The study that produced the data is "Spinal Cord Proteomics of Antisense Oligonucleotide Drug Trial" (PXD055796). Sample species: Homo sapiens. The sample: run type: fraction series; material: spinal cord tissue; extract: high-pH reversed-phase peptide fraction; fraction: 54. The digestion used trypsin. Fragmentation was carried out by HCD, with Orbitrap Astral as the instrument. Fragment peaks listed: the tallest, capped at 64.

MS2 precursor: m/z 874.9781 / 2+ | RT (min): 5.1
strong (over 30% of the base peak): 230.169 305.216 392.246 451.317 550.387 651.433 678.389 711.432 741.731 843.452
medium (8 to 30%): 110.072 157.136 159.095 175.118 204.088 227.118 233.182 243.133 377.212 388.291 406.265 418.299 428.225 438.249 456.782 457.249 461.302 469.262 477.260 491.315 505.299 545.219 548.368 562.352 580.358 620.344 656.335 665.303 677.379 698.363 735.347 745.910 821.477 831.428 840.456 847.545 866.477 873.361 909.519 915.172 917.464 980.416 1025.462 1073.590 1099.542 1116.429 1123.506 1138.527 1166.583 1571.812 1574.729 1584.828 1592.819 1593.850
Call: (tmtpro)-SVADYEETVK(tmtpro) [firm, 99%]
Mods: a TMTpro tag on the N-terminus and a TMTpro tag on K10; Molecular formula: C65[13C]14H127N13[15N]4O26; Mass error: -4.2 ppm; Explained intensity: 26%; Backbone bonds with an ion: 8 of 9; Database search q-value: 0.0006; Taxon: Homo sapiens; Cleavage: one end was not made by the enzyme; Residues whose order the peaks leave open: none
Fragment assignments: 451.32 is y1; 392.25 is b1; 651.43 is y3; 305.22 is whole tag; 550.39 is y2; 677.38 is b4; 491.32 is b2; 562.35 is b3; 866.48 is precursor-NH3^2; 909.52 is y5